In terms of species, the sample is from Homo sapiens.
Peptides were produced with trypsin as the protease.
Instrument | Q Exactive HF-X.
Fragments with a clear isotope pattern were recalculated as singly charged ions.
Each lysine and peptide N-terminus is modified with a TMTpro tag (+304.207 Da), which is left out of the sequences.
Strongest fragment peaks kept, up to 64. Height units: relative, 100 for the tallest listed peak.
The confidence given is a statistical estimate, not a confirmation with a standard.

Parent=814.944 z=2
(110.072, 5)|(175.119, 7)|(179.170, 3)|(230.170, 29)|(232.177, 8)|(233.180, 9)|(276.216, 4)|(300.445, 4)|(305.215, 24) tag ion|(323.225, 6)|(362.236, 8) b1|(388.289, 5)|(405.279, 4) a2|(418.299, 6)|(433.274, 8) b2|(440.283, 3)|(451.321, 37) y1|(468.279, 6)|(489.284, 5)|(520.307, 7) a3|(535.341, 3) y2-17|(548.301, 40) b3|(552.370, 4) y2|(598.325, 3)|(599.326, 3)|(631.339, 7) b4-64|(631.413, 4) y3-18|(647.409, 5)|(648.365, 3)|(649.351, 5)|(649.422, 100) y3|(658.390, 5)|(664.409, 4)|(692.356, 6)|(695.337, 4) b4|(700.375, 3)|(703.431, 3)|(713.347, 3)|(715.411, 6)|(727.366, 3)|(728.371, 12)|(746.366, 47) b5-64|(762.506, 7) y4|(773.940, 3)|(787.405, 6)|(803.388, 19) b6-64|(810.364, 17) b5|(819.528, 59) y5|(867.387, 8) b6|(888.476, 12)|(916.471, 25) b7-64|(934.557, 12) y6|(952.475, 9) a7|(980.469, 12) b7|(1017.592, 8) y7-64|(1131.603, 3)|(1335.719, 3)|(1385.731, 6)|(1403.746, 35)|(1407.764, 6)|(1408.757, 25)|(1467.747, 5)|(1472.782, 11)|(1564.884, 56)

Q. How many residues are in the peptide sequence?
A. Length: 10 residues.

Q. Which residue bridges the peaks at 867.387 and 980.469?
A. The distance between the peaks is 113.082, which fits the residue mass of leucine or isoleucine (L/I), 113.084.

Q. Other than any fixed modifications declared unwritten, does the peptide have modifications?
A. Yes, it is modified: oxidation on M4 and deamidation on N5.

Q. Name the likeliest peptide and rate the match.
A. GADM[+15.9949]N[+0.9840]GLPTK, 99%